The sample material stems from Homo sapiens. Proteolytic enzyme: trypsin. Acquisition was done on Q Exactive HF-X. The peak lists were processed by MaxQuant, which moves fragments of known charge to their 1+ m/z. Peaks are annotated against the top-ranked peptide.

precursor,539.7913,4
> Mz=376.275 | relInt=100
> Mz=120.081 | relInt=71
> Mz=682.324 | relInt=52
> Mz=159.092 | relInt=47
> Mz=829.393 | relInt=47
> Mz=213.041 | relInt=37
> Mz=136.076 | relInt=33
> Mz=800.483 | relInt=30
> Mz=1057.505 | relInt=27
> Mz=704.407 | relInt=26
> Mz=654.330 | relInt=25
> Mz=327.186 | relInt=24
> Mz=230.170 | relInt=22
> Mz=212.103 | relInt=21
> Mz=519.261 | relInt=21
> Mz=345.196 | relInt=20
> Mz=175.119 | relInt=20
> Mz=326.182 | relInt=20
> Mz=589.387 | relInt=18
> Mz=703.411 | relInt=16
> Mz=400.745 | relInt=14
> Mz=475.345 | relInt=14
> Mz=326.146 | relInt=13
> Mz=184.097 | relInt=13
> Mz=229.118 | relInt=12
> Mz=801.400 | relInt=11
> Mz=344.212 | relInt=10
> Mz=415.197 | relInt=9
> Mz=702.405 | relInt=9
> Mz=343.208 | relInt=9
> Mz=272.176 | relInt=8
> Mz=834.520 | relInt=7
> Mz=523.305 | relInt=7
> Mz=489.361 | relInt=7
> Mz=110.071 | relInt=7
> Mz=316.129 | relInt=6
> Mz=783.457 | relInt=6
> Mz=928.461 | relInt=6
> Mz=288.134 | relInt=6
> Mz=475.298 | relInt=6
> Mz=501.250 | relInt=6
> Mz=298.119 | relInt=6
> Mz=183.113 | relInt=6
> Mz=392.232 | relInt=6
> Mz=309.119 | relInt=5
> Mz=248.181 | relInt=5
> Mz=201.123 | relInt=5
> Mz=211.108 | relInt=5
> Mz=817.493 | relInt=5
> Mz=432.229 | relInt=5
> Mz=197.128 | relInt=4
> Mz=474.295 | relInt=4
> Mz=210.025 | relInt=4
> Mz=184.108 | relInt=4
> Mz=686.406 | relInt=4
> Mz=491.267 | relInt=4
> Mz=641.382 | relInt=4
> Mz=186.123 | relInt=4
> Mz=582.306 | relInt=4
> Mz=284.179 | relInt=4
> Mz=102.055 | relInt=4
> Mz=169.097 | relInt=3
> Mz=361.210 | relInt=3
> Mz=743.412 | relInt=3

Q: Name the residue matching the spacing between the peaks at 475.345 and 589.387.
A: The two peaks differ by 114.042; this matches asparagine (N), residue mass 114.043.

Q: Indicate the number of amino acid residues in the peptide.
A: The peptide is 14 residues long.

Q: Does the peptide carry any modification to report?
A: Yep: a TMT 6/10/11-plex tag on the N-terminus, deamidation on N1 and a TMT 6/10/11-plex tag on K14.

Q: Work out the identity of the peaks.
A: {"y1": 376.275, "y2": 475.345, "y3": 589.387, "y5": 800.483, "y5++": 400.745, "b1": 345.196, "b2": 432.229, "b3": 519.261, "b4": 682.324, "b5": 829.393, "b6": 928.461, "b7": 1057.505, "y4-NH3": 686.406, "y5-NH3": 783.457, "y5-NH3++": 392.232, "b3-H2O": 501.250, "a3": 491.267, "a4": 654.330, "a5": 801.400, "internal PN-CO": 184.108, "internal VE-CO": 201.123, "internal VE-H2O": 211.108, "internal PN": 212.103, "internal VE": 229.118, "internal EW-CO": 288.134, "internal EW-H2O": 298.119, "internal EW": 316.129, "internal PNN": 326.146, "internal VEW": 415.197, "E immonium": 102.055, "F immonium": 120.081, "Y immonium": 136.076, "W immonium": 159.092, "intact tag": 230.170}

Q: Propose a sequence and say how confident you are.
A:
  (tmt)-N(deam)SSYFVEWIPNNVK(tmt), 98%

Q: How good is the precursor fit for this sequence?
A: We calculate m/z 539.7912, so the error is +0.3 ppm.

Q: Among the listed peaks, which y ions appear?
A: y1, y2, y3 and y5.

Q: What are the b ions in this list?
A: b1, b2, b3, b4, b5, b6 and b7.

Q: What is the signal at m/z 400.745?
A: The peak at m/z 400.745 comes from y5++, that is, the last 5 residues (PNNVK), charge 2+.